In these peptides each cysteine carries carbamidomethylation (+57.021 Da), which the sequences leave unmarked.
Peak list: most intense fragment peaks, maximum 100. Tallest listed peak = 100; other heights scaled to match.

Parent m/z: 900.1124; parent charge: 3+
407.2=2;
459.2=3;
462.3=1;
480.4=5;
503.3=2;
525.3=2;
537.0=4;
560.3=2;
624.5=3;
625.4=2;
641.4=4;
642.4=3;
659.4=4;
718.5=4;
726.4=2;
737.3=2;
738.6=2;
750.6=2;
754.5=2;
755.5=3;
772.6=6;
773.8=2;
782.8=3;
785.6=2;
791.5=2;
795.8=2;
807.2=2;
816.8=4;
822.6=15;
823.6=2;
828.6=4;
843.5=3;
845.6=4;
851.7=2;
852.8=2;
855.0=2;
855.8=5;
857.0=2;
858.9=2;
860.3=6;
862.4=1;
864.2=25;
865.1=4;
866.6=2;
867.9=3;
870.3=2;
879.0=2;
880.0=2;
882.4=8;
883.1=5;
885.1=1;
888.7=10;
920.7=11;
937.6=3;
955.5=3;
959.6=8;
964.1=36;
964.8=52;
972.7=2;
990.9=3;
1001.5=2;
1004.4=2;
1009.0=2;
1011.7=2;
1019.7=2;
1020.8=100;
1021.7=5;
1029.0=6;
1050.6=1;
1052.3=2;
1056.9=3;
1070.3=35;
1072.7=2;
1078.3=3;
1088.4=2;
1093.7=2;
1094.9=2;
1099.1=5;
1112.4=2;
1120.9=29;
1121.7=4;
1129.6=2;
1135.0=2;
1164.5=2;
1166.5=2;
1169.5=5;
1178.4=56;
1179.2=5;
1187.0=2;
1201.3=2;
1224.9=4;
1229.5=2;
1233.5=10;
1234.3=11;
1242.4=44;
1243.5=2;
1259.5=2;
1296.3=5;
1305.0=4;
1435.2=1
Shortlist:
- TNQDTVLSIYQSFELPEDDSRIK (confidence 99%)
Calculated mass: 2697.3134 Da
Mass error: +0.7 ppm
Explained intensity: 56%
Cleavages seen: 11 of 22
Observed mass: 2697.315 Da
Explained peaks: 459.2 b4+ | 641.4 b6-H2O+ | 659.4 b6+ | 718.5 y12++ | 822.6 y21-H2O+++ | 864.2 y14++ | 920.7 y15++ | 959.6 y8+ | 964.1 y16++ | 1020.8 y17++ | 1070.3 y18++ | 1072.7 y9+ | 1120.9 y19++ | 1178.4 y20++ | 1233.5 y21-H2O++ or y21-NH3++ | 1242.4 y21++

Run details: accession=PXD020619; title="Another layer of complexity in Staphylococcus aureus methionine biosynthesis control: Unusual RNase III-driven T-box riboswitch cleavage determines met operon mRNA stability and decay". This sample is of Staphylococcus aureus subsp. aureus str. Newman origin. Proteins were cut into peptides with trypsin. Fragmentation used: CID. Low-resolution MS/MS; allow 0.5 m/z on fragment masses.